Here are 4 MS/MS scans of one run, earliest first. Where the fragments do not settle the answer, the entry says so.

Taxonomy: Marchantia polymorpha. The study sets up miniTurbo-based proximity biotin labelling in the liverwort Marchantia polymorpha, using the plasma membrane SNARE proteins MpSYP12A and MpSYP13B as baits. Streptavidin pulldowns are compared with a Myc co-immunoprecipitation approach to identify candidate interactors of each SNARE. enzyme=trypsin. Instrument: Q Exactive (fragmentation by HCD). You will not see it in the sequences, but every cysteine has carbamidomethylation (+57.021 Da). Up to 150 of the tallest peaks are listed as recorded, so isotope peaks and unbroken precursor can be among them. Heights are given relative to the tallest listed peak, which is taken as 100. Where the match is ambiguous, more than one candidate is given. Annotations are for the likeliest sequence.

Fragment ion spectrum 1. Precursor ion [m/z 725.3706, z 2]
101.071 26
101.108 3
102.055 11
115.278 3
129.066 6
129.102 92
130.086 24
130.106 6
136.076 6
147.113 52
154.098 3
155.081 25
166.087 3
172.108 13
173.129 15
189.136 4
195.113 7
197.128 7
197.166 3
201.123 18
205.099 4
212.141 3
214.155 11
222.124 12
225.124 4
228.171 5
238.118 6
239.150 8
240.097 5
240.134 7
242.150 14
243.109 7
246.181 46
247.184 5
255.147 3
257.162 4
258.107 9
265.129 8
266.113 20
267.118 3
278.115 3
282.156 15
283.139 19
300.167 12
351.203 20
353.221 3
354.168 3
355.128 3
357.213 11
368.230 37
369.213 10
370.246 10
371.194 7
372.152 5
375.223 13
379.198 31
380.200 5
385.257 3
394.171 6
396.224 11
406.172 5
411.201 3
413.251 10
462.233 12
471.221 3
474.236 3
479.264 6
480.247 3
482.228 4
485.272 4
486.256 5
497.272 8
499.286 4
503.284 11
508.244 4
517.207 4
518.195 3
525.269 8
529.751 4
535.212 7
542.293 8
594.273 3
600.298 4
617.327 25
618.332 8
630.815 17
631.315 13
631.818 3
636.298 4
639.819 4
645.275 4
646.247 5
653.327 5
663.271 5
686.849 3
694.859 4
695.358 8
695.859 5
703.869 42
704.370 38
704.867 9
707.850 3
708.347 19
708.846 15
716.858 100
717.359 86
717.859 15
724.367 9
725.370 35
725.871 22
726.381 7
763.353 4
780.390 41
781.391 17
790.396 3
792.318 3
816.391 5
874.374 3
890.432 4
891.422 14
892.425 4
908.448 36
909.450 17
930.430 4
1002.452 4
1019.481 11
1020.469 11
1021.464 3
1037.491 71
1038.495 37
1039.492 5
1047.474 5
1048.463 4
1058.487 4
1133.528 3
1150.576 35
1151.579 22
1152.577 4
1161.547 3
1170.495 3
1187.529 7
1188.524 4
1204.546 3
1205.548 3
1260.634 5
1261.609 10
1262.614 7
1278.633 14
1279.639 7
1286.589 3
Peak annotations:
immonium Q	101.071
immonium K	101.108
immonium E	102.055
y1-H2O	129.102
y1-NH3	130.086
y1-H2O+i	130.106
immonium Y	136.076
y1	147.113
b1	172.108
QI-CO internal	214.155
y2-H2O	228.171
EQ-H2O internal	240.097
QI internal	242.150
NQ internal	243.109
y2	246.181
y2+i	247.184
EQ internal	258.107
YN internal	278.115
b2-H2O	282.156
b2-NH3	283.139
b2	300.167
y3-H2O	357.213
QIE internal	371.194
NQE internal	372.152
y3	375.223
a3	385.257
b3-NH3	396.224
QYN internal	406.172
b3	413.251
NQEV internal	471.221
b7²⁺	474.236
y4-H2O	485.272
y4-NH3	486.256
y4	503.284
b4-NH3	525.269
b8-NH3²⁺	529.751
EQYN internal	535.212
b4	542.293
b9-NH3²⁺	594.273
y5-NH3	600.298
y5	617.327
y5+i	618.332
y10-H2O²⁺	630.815
y10-H2O²⁺+i	631.315
y10-H2O²⁺+2i	631.818
y10²⁺	639.819
b5-NH3	653.327
precursor-NH3²⁺	716.858
precursor-NH3²⁺+i	717.359
precursor-NH3²⁺+2i	717.859
precursor²⁺	725.370
precursor²⁺+i	725.871
y6	780.390
y6+i	781.391
b6-NH3	816.391
y7-H2O	890.432
y7-NH3	891.422
y7-NH3+i	892.425
y7	908.448
y7+i	909.450
b7-NH3	930.430
y8-H2O	1019.481
y8-NH3	1020.469
y8-NH3+i	1021.464
y8	1037.491
y8+i	1038.495
y8+2i	1039.492
b8-NH3	1058.487
y9	1150.576
y9+i	1151.579
y9+2i	1152.577
b9-NH3	1187.529
b9-NH3+i	1188.524
y10-H2O	1260.634
y10-NH3	1261.609
y10-NH3+i	1262.614
y10	1278.633
y10+i	1279.639
Potential peptides: {"(+43.01)-KQIEQYNQEVK": "good"}
Chemical formula: C62H100N18O22
Cleavages seen: 10 of 10
Species: Marchantia polymorpha

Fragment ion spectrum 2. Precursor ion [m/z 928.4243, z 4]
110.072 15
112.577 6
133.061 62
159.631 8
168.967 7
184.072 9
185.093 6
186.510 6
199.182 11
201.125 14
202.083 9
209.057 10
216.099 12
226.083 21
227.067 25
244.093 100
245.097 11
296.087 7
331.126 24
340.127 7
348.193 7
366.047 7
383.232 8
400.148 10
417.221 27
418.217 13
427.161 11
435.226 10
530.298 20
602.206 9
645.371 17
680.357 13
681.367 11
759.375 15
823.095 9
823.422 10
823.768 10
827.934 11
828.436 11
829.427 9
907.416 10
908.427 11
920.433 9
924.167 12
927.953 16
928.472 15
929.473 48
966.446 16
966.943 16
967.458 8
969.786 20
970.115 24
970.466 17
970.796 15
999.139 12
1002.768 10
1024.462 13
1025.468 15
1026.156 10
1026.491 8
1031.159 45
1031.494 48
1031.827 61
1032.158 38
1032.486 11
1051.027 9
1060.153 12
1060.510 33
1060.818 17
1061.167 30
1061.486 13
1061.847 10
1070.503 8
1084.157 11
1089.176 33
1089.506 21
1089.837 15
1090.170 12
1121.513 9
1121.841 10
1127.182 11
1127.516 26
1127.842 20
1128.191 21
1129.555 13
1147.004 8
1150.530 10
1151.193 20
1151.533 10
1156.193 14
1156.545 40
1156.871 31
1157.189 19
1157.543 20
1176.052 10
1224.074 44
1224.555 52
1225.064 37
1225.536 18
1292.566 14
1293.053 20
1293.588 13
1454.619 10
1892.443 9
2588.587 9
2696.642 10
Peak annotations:
immonium H	110.072
a2	216.099
b2-H2O	226.083
b2-NH3	227.067
b2	244.093
b2+i	245.097
b3	331.126
y3	417.221
b4-H2O	427.161
b6-NH3	602.206
PSPLLH internal	645.371
y6	759.375
y16²⁺	966.446
y16²⁺+i	966.943
y25³⁺	969.786
y25³⁺+i	970.115
y27³⁺	1031.159
y27³⁺+i	1031.494
y27³⁺+2i	1031.827
y27³⁺+3i	1032.158
b29³⁺	1060.153
y29³⁺	1089.176
y29³⁺+i	1089.506
y29³⁺+2i	1089.837
y29³⁺+3i	1090.170
y30³⁺	1127.182
y30³⁺+i	1127.516
y30³⁺+2i	1127.842
y9	1129.555
y31³⁺	1156.193
b23-H2O²⁺	1224.555
b23-H2O²⁺+i	1225.064
y22²⁺	1292.566
Potential peptides: {"DQSNSSPSPLLHPTSDDGRNSSWDQEIVQDNQR selected as M+1": "fair", "DQSNSSPSPLLHPTSDDGRN(+0.98)SSWDQEIVQDNQR": "speculative", "DQSN(+0.98)SSPSPLLHPTSDDGRNSSWDQEIVQDNQR": "speculative"}
A deamidated peptide is hard to tell from a heavier isotope of the unmodified one.

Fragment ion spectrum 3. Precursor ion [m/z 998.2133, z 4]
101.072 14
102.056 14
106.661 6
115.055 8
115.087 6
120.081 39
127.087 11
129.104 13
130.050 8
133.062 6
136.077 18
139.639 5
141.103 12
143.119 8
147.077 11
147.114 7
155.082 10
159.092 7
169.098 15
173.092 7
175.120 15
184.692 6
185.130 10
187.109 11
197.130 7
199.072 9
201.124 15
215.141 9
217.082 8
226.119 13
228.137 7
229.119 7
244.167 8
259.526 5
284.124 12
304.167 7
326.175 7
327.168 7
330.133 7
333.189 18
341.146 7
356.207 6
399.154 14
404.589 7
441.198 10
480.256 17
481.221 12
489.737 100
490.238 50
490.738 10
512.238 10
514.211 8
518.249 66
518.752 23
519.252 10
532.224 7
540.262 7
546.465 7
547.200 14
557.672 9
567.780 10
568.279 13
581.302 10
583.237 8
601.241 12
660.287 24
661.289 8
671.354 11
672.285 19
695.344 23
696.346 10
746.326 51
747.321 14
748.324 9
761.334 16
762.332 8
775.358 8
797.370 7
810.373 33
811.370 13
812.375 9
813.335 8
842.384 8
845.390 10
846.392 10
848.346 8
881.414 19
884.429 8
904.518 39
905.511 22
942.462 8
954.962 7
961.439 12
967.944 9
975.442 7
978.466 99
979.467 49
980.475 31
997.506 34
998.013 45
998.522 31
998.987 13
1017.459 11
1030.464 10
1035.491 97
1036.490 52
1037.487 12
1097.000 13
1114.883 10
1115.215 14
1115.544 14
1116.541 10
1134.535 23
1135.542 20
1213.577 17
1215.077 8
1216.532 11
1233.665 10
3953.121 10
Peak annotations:
immonium Q	101.072
immonium E	102.056
immonium F	120.081
GP-CO internal	127.087
PA-CO internal	141.103
a2	147.077
GP internal	155.082
PA internal	169.098
y1	175.120
IT-H2O internal	197.130
SE-H2O internal	199.072
SI internal	201.124
IT internal	215.141
SE internal	217.082
GPA internal	226.119
VE internal	229.119
PAD internal	284.124
y3	333.189
GPAD internal	341.146
PLDD internal	441.198
y4	480.256
y9-NH3²⁺	481.221
y9²⁺	489.737
y9²⁺+i	490.238
y9²⁺+2i	490.738
y10²⁺	518.249
y10²⁺+i	518.752
y10²⁺+2i	519.252
b5	547.200
y11²⁺	567.780
y11²⁺+i	568.279
y5	581.302
b6	660.287
b6+i	661.289
y6	695.344
y6+i	696.346
b7	761.334
b7+i	762.332
y7	810.373
y7+i	811.370
y7+2i	812.375
y8	881.414
y9-NH3	961.439
y9	978.466
y9+i	979.467
y9+2i	980.475
y19²⁺	1017.459
y10	1035.491
y10+i	1036.490
y10+2i	1037.487
y23²⁺	1213.577
b12-H2O	1216.532
Potential peptides: {"SSEDQITSGESIVVESFGTDKPLDDSEVGPADNTFSAR selected as M+3": "good"}
Chemical formula: C167H260N44O69
Cleavages seen: 15 of 37

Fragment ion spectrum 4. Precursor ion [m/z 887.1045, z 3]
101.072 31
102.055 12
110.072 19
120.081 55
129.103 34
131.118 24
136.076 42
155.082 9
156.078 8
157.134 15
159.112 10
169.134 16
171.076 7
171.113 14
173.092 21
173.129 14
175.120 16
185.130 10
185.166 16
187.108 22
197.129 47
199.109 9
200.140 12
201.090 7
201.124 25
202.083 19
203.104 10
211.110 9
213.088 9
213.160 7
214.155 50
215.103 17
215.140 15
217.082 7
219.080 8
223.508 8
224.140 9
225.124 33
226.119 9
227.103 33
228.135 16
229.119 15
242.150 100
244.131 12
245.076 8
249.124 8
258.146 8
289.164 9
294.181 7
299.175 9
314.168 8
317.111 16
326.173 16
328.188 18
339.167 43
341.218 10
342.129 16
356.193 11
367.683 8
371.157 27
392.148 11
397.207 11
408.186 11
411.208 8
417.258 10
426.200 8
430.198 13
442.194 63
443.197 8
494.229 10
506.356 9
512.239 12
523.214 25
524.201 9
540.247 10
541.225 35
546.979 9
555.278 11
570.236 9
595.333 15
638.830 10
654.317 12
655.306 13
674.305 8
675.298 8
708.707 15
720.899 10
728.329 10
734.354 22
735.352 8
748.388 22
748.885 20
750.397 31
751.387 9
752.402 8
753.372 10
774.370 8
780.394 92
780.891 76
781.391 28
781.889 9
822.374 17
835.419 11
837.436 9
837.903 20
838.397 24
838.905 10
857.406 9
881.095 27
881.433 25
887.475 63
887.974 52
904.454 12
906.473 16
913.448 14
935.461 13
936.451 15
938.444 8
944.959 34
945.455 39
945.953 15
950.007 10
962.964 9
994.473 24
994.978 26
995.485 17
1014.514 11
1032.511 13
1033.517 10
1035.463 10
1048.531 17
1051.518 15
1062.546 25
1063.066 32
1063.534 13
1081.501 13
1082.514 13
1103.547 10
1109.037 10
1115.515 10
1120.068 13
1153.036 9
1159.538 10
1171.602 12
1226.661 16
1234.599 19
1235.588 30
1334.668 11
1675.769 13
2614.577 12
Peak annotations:
a1	101.072
immonium E	102.055
y1	175.120
a2	214.155
b2-H2O	224.140
b2-NH3	225.124
b2	242.150
y2	289.164
NSD internal	317.111
PEV internal	326.173
DLV internal	328.188
b3-NH3	339.167
DPE internal	342.129
b3	356.193
PEVA internal	397.207
y3	417.258
b4-NH3	426.200
PEVAD internal	512.239
b5-H2O	540.247
b5-NH3	541.225
b6-NH3	654.317
y13-CH4SO²⁺	748.388
y13-CH4SO²⁺+i	748.885
b7-H2O	752.402
b7-NH3	753.372
y13²⁺	780.394
y13²⁺+i	780.891
y13²⁺+2i	781.391
y13²⁺+3i	781.889
y6	822.374
y14²⁺	837.903
y14²⁺+i	838.397
y14²⁺+2i	838.905
precursor-NH3³⁺	881.095
precursor-NH3³⁺+i	881.433
y7	935.461
y16-NH3²⁺	936.451
y16²⁺	944.959
y16²⁺+i	945.455
y16²⁺+2i	945.953
y17²⁺	994.473
y17²⁺+i	994.978
y17²⁺+2i	995.485
y8	1048.531
b10-H2O	1081.501
b10-NH3	1082.514
y10	1234.599
Potential peptides: {"QLNSDLVDVDPEVADIIEM(+15.99)EKNR selected as M+1": "firm"}
Chemical formula: C111H184N30O43S
Cleavages seen: 13 of 22
Species: Marchantia polymorpha